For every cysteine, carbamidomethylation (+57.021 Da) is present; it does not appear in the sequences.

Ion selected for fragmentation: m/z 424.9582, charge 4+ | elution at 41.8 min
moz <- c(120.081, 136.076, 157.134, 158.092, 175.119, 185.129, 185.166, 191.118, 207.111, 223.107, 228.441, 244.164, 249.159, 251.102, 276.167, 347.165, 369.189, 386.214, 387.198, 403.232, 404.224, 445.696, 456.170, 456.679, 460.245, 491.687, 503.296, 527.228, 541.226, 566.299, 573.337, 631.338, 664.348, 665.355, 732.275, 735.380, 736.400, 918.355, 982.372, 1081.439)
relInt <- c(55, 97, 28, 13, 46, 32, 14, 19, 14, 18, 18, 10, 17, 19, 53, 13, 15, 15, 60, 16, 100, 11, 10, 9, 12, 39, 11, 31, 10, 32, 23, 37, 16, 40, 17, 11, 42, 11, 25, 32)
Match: YSFCTDHAVLVQTR (high)
Modifications: only the fixed ones | Formula: C74H113N21O23S | Matched intensity: 55% | Protein match: Fibronectin (Fn1, P04937) | Position in protein: 398-411 | Observed mass: 1695.804 Da | Order not fixed by the main ion series: Y1-S2, F3-H7
Interpreted peaks: 404.224 y3+, 136.076 imm(Y), 387.198 y3-NH3+, 120.081 imm(F), 276.167 y2+, 175.119 y1+, 491.687 b8++, 1081.439 b9+, 982.372 b8+, 251.102 b2+, 223.107 a2+, 386.214 y3-H2O+, 158.092 y1-NH3+, 503.296 y4+, 456.170 b7++, 541.226 b9++

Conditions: Sample source (organism): Rattus norvegicus. The study profiles the proteins in two decellularized rat-derived scaffolds to judge their capacity to induce vascular regeneration as vascular grafts. It compares a decellularized polycaprolactone fiber skeleton reinforced biotube with decellularized thoracic artery using label-free proteomics. Sample details: material: decellularized polycaprolactone fiber reinforced biotube. The digesting enzyme was trypsin. Mass spectrometer Orbitrap Fusion, fragmentation HCD.